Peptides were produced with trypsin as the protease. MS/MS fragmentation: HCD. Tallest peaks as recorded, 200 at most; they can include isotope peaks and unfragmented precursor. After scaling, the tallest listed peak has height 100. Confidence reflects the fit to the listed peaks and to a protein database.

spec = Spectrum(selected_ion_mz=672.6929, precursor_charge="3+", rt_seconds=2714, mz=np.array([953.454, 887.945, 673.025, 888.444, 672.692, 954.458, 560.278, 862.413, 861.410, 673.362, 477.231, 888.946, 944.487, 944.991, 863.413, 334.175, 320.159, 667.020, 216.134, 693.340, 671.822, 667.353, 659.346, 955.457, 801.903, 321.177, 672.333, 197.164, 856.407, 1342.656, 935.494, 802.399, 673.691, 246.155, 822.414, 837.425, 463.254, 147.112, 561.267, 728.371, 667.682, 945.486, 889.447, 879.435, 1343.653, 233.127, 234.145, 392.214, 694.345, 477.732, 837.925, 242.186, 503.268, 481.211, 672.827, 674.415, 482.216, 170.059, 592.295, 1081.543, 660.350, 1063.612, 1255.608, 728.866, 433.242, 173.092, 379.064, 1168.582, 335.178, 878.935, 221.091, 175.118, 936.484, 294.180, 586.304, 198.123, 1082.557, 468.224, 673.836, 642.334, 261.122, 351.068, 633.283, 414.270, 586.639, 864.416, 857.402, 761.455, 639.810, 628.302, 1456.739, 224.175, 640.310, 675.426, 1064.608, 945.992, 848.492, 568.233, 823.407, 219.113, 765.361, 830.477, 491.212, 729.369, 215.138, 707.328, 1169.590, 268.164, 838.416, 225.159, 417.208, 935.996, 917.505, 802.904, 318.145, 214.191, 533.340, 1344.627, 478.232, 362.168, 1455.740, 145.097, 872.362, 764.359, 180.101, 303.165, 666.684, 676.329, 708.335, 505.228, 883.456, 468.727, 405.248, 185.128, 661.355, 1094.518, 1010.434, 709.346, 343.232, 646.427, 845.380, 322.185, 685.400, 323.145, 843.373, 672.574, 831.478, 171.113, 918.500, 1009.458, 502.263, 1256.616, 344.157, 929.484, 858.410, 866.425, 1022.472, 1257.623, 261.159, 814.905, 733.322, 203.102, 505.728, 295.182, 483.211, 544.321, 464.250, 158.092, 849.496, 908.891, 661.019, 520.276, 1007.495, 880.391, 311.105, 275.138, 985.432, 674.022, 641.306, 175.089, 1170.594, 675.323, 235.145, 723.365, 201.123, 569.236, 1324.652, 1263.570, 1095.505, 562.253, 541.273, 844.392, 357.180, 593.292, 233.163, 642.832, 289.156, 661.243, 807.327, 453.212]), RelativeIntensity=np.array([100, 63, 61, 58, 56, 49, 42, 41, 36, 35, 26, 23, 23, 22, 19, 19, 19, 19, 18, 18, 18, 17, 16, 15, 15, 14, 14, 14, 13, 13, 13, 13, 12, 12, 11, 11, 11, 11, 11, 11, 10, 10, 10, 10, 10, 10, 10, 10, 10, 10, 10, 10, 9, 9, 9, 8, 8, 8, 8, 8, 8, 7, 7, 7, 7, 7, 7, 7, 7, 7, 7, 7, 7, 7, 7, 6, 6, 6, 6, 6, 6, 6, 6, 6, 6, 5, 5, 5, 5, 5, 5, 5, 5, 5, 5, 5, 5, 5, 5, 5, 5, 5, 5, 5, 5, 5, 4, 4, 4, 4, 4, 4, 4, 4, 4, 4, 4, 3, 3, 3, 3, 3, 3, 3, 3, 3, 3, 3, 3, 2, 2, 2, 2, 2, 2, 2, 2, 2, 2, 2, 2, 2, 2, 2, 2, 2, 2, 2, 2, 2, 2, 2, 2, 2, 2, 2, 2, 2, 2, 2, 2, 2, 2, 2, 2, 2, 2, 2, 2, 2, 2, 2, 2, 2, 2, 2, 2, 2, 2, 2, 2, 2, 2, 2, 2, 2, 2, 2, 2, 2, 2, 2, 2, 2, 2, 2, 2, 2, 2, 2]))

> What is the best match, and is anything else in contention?
KITAFLSSSKPYTEAASSK [0.99]

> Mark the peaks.
147.112 is y1 | 234.145 is y2 | 321.177 is y3 | 392.214 is y4 | 463.254 is y5 | 592.295 is y6 | 693.340 is y7 | 856.407 is y8 | 953.454 is y9 | 477.231 is y9²⁺ | 1081.543 is y10 | 541.273 is y10²⁺ | 1168.582 is y11 | 1255.608 is y12 | 628.302 is y12²⁺ | 1342.656 is y13 | 1455.740 is y14 | 728.371 is y14²⁺ | 801.903 is y15²⁺ | 837.425 is y16²⁺ | 887.945 is y17²⁺ | 944.487 is y18²⁺ | 242.186 is b2 | 343.232 is b3 | 414.270 is b4 | 674.415 is b6 | 761.455 is b7 | 848.492 is b8 | 1063.612 is b10 | 935.494 is b18²⁺ | 216.134 is y2-H2O | 303.165 is y3-H2O | 675.323 is y7-H2O | 468.224 is y9-H2O²⁺ | 1324.652 is y13-H2O | 878.935 is y17-H2O²⁺ | 879.435 is y17-NH3²⁺ | 224.175 is b2-H2O | 225.159 is b2-NH3 | 544.321 is b5-NH3 | 830.477 is b8-H2O | 917.505 is b9-H2O | 883.456 is b17-NH3²⁺ | 214.191 is a2 | 646.427 is a6 | 666.684 is precursor-H2O³⁺ | 667.020 is precursor-NH3³⁺ | 672.692 is precursor³⁺ | 145.097 is int TA-CO | 173.092 is int TA | 201.123 is int LS | 215.138 is int IT | 219.113 is int AF | 233.127 is int PY-CO | 233.163 is int FL-CO | 261.122 is int PY | 261.159 is int FL | 320.159 is int TAF | 362.168 is int PYT | 433.242 is int ITAF | 491.212 is int PYTE | 562.253 is int PYTEA | 633.283 is int PYTEAA | 468.727 is y9-H2O²⁺ 13C | 477.732 is y9²⁺ 13C | 478.232 is y9²⁺ 13C2 | 667.353 is precursor-NH3³⁺ 13C | 667.682 is precursor-NH3³⁺ 13C2 | 673.025 is precursor³⁺ 13C | 673.362 is precursor³⁺ 13C2 | 673.691 is precursor³⁺ 13C3 | 694.345 is y7 13C | 728.866 is y14²⁺ 13C | 729.369 is y14²⁺ 13C2 | 802.399 is y15²⁺ 13C | 802.904 is y15²⁺ 13C2 | 831.478 is b8-H2O 13C | 837.925 is y16²⁺ 13C | 849.496 is b8 13C | 857.402 is y8 13C | 858.410 is y8 13C2 | 888.444 is y17²⁺ 13C | 888.946 is y17²⁺ 13C2 | 889.447 is y17²⁺ 13C3 | 918.500 is b9-H2O 13C | 935.996 is b18²⁺ 13C | 944.991 is y18²⁺ 13C | 945.486 is y18²⁺ 13C2 | 945.992 is y18²⁺ 13C3 | 954.458 is y9 13C | 955.457 is y9 13C2 | 1064.608 is b10 13C | 1169.590 is y11 13C | 1170.594 is y11 13C2 | 1256.616 is y12 13C | 1257.623 is y12 13C2 | 1343.653 is y13 13C

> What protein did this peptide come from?
Unhealthy ribosome biogenesis protein 2 homolog (URB2, Q14146), residues 1025 to 1043.

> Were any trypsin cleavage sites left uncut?
Number missed: 1, directly after K1.

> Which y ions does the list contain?
y1, y2, y3, y4, y5, y6, y7, y8, y9, y10, y11, y12, y13, y14, y15, y16, y17 and y18.